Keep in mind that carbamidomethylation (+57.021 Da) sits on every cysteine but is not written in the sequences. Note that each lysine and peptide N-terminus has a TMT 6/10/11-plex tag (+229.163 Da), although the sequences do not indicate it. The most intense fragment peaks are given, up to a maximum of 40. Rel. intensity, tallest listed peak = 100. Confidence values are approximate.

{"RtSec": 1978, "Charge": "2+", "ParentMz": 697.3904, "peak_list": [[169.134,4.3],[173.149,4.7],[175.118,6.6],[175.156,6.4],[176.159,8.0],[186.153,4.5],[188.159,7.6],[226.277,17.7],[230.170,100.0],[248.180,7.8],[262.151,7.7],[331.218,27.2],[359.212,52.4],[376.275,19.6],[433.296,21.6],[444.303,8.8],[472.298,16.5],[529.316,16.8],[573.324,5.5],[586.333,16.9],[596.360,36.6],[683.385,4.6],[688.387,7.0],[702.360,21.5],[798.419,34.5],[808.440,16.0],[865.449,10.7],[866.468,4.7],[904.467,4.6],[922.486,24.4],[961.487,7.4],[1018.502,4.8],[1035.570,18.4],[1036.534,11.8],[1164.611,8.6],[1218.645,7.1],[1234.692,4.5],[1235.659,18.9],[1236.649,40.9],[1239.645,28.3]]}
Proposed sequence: ELGGPDYGK (very high, 99%)
Modifications: only the fixed ones | Elemental formula: C57[13C]8H102N12[15N]2O19 | Theoretical neutral mass: 1392.7655 Da | Error: +0.6 ppm | Intensity explained: 66% | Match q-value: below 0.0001 | Protein match: Pre-mRNA-splicing factor ISY1 homolog (ISY1, Q9ULR0) | Taxon: Homo sapiens | Residues whose order the peaks leave open: none
Labelled peaks: {"intact tag": 230.170, "a1": 331.218, "b1": 359.212, "y1": 376.275, "y2": 433.296, "a2": 444.303, "b2": 472.298, "b3": 529.316, "b4": 586.333, "y3": 596.360, "b5": 683.385, "precursor-H2O 2+": 688.387, "b6": 798.419, "y5": 808.440, "y6": 865.449, "y7-H2O": 904.467, "y7": 922.486, "b7": 961.487, "b8": 1018.502, "y8": 1035.570}

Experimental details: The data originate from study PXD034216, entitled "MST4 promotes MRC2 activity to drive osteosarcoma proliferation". The origin of the sample is Homo sapiens. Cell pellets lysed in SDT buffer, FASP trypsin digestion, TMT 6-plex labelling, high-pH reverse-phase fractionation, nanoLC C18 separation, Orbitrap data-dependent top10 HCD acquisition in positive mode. The proteins had been digested by trypsin. Spectra were recorded on Orbitrap Fusion using HCD fragmentation.